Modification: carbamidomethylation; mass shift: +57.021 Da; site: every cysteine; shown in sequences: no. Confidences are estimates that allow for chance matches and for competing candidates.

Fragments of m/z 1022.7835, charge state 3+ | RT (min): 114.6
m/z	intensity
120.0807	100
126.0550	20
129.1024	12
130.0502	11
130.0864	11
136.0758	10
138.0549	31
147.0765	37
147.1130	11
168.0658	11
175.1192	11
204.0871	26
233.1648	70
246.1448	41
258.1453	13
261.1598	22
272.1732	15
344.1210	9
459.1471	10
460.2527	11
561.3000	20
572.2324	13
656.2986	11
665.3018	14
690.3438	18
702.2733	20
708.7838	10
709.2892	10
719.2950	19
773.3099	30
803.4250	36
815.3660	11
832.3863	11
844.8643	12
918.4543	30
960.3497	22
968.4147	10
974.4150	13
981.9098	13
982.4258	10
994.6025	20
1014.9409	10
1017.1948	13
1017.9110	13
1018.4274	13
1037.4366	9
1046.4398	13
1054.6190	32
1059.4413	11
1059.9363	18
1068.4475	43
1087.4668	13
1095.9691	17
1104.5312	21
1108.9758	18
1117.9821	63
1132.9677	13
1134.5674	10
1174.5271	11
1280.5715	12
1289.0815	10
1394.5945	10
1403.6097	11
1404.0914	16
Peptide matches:
* FLDDNNIVTSSGDTTCALWDIETGQQK plus a potassium ion in place of a proton (+37.956 Da), site not determined (0.90)
Taxon: Bos taurus
Neutral mass: 3065.329 Da
Assigned peaks: 120.0807 -> imm(F); 129.1024 -> y1-H2O; 130.0864 -> y1-NH3; 147.1130 -> y1; 233.1648 -> a2; 258.1453 -> y2-NH3; 261.1598 -> b2; 344.1210 -> int DNN; 459.1471 -> int DDNN; 460.2527 -> y4; 561.3000 -> y5; 690.3438 -> y6; 702.2733 -> b6-NH3; 719.2950 -> b6; 803.4250 -> y7; 815.3660 -> b7-NH3; 832.3863 -> b7; 918.4543 -> y8; 974.4150 -> y17(2+); 1059.4413 -> y19-H2O(2+); 1059.9363 -> y19-NH3(2+); 1068.4475 -> y19(2+); 1104.5312 -> y9; 1108.9758 -> y20-H2O(2+); 1117.9821 -> y20(2+); 1174.5271 -> y21(2+); 1394.5945 -> y25-H2O(2+); 1403.6097 -> y25(2+)

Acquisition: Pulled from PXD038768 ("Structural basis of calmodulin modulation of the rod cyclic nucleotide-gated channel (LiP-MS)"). The sample was sourced from Bos taurus. The sample: material: rod outer segment membranes. The protease used was trypsin. MS/MS on Orbitrap Exploris 480, fragmentation by HCD.